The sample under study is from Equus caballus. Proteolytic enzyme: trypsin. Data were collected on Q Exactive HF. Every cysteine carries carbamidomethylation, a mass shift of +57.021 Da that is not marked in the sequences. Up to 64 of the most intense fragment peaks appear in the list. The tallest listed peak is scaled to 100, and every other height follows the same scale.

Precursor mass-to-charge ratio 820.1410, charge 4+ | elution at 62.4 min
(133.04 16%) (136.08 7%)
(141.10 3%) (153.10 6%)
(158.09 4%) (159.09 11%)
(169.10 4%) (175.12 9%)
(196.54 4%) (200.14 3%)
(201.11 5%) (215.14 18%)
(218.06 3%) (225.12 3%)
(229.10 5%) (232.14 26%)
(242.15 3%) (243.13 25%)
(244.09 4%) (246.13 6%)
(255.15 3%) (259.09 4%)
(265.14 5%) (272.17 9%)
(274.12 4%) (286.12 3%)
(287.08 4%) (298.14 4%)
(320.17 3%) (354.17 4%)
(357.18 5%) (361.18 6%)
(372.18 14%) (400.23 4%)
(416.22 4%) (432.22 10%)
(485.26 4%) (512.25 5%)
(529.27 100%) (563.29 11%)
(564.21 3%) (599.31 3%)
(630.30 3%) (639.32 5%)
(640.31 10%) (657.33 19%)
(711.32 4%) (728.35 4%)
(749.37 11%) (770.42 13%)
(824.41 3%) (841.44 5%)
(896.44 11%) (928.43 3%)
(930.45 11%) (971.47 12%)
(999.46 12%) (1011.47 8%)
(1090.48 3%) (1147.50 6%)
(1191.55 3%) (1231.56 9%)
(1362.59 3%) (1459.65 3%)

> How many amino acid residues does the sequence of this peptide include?
Residues: 29.

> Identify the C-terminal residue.
Arginine (R).

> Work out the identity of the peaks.
175.12: y1 | 232.14: y2 | 361.18: y3 | 432.22: y4 | 529.27: y5 | 265.14: y5++ | 657.33: y6 | 770.42: y7 | 930.45: y8 | 1090.48: y9 | 1147.50: y10 | 243.13: b2 | 372.18: b3 | 485.26: b4 | 728.35: b6 | 841.44: b7 | 158.09: y1-NH3 | 512.25: y5-NH3 | 639.32: y6-H2O | 640.31: y6-NH3 | 320.17: y6-H2O++ | 1459.65: y14-H2O | 225.12: b2-H2O | 354.17: b3-H2O | 711.32: b6-NH3 | 824.41: b7-NH3 | 215.14: a2 | 141.10: int. PA-CO | 169.10: int. PA | 218.06: int. GC | 242.15: int. LQ | 244.09: int. EN | 246.13: int. CL-CO | 259.09: int. EE | 274.12: int. CL | 298.14: int. PAE | 357.18: int. LEN | 133.04: Imm-C(cam)

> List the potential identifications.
{"LEELENLVSSLREQCTTGAGCCLQPAEGR": "99%"}
Likely co-fragmented peptide: GTWERPGGSAPMGYDFWYQPR, 3+, precursor 820.04. Ions: 272.17: y2 | 400.23: y3 | 563.29: y4 | 630.30: b5 | 749.37: y5 | 896.44: y6 | 928.43: b9 | 999.46: b10 | 1011.47: y7 | 1231.56: y9 | 1362.59: y10